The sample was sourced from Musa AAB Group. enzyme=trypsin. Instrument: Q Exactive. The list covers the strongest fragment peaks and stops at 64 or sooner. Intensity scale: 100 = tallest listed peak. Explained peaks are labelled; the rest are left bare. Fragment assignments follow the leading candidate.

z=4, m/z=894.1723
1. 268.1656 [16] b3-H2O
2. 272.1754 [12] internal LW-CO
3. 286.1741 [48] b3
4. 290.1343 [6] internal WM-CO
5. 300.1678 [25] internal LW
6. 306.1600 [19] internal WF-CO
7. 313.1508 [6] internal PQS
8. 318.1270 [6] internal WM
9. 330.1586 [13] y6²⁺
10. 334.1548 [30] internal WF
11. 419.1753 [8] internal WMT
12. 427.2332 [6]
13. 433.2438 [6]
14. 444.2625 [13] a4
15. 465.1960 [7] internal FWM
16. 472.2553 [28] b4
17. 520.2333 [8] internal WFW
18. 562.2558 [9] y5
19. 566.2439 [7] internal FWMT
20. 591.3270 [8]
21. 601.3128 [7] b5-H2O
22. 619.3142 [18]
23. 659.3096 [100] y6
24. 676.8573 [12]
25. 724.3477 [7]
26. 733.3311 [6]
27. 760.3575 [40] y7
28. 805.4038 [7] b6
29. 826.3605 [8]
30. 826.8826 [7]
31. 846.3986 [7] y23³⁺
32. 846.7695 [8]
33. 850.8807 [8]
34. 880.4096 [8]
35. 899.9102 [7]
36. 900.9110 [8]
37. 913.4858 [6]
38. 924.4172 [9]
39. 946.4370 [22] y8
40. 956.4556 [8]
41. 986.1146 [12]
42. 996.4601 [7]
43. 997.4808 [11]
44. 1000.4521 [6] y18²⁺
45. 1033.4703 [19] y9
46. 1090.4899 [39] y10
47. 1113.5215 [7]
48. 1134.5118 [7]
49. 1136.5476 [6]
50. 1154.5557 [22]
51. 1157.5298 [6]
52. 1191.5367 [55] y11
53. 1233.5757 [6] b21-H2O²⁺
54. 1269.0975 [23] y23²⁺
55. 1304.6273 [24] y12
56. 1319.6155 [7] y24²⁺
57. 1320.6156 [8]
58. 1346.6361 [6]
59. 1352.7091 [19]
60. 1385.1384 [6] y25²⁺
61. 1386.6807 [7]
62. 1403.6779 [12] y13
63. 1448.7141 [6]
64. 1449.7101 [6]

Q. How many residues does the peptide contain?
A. Number of residues: 31.

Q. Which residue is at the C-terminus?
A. Arginine, R.

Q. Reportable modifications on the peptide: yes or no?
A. Yes, the peptide carries carbamidomethylation on C16.

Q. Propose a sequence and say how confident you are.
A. TALWFWMTPQSPKPSC[Carbamidomethyl]HDVITGSWTPSNADR
Match confidence: very high, 99%

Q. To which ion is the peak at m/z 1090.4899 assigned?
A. The signal at m/z 1090.4899 corresponds to y10, namely the last 10 residues (GSWTPSNADR), charge 1+.

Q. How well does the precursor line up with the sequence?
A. The mass error is -0.1 ppm, as the calculated m/z is 894.1724.

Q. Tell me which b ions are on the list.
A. b3, b4 and b6.